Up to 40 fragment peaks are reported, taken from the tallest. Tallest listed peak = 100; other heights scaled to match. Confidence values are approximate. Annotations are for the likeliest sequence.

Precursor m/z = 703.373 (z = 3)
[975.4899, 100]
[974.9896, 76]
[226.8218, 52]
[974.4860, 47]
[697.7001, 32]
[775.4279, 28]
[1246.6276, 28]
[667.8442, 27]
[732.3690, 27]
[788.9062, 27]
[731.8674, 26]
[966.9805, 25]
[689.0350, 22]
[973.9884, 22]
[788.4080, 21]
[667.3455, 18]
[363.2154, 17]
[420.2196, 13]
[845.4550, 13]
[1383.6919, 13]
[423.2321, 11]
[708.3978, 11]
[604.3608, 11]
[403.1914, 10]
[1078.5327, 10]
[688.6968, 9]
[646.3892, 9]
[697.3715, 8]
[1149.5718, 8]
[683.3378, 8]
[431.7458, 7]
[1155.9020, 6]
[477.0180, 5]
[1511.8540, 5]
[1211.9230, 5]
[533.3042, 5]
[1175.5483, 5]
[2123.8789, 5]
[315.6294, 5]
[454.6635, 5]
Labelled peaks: 363.2154 is b(3)^2, 403.1914 is y(4)-NH3, 420.2196 is y(4), 423.2321 is b(4)-NH3^2, 431.7458 is b(4)^2, 533.3042 is y(5), 646.3892 is y(6), 667.3455 is b(9)^2, 667.8442 is b(9)^2 M+1, 683.3378 is y(13)-H2O^2, 697.3715 is parent-H2O^3, 697.7001 is parent-NH3^3, 708.3978 is b(3)-NH3, 731.8674 is b(10)^2, 732.3690 is b(10)^2 M+1, 775.4279 is y(7), 788.4080 is b(11)^2, 788.9062 is b(11)^2 M+1, 845.4550 is b(4)-NH3, 974.4860 is y(9)-NH3, 1078.5327 is y(10), 1149.5718 is y(11), 1246.6276 is y(12), 1383.6919 is y(13)
Leading candidate: [TMTpro]-TYRHPASTDELITGSR
Conf.: 0.99
Monoisotopic mass: 2107.0983 Da | Matched intensity: 54% | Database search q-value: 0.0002 | Source protein: Lipoprotein (Bd3070, Q6MIS8) | Protein's organism: Bdellovibrio bacteriovorus | Residues whose order the peaks leave open: T1-R3, S7-D9, T13-R16

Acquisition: The sample under study is from Bdellovibrio bacteriovorus HD100. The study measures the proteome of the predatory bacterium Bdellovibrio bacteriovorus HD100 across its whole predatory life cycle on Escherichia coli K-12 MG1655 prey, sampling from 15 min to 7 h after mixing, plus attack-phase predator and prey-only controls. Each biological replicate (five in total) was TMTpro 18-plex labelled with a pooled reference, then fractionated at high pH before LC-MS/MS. Recorded for this sample: strain: HD100 and K-12 MG1655; material: cell pellet; genotype: wild type; medium: Ca/HEPES buffer. Proteolysis: trypsin. Instrument | Orbitrap Fusion Lumos.